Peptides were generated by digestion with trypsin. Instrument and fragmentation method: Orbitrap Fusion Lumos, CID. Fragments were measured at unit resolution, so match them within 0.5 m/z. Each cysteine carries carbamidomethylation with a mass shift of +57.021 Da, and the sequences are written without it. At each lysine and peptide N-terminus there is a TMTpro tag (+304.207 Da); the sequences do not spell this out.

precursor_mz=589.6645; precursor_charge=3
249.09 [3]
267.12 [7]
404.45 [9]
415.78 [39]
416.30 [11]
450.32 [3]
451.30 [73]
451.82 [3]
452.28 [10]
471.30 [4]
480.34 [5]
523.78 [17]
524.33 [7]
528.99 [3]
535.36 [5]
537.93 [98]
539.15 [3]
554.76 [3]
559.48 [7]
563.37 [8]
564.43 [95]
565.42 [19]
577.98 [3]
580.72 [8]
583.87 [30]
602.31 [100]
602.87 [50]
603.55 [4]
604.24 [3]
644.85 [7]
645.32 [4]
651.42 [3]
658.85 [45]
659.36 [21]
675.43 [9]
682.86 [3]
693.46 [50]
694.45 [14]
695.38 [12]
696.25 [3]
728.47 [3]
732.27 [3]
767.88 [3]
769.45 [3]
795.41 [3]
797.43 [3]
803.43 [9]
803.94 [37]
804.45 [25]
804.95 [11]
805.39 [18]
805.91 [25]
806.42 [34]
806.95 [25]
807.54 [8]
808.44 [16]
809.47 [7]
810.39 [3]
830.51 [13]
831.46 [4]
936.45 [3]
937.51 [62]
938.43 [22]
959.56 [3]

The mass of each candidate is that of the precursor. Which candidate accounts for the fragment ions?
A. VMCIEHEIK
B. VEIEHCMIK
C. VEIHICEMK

VMCIEHEIK, labeled A. The counts of b and y ions that match are 15 for A, 6 for B and 4 for C.

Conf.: 99%
Ions assigned: b7^2 = 602.31 | b6^2 = 537.93 | y2 = 564.43 | y1 = 451.30 | b5 = 937.51 | y3 = 693.46 | b8^2 = 658.85 | y4^2 = 415.78 | prec-18^3 = 583.87 | b5+i = 938.43 | y2+i = 565.42 | b4 = 808.44 | y3+i = 694.45 | y4 = 830.51 | y3-18 = 675.43 | b4+i = 809.47 | y5^2 = 480.34 | b2 = 535.36 | y4+i = 831.46 | y5 = 959.56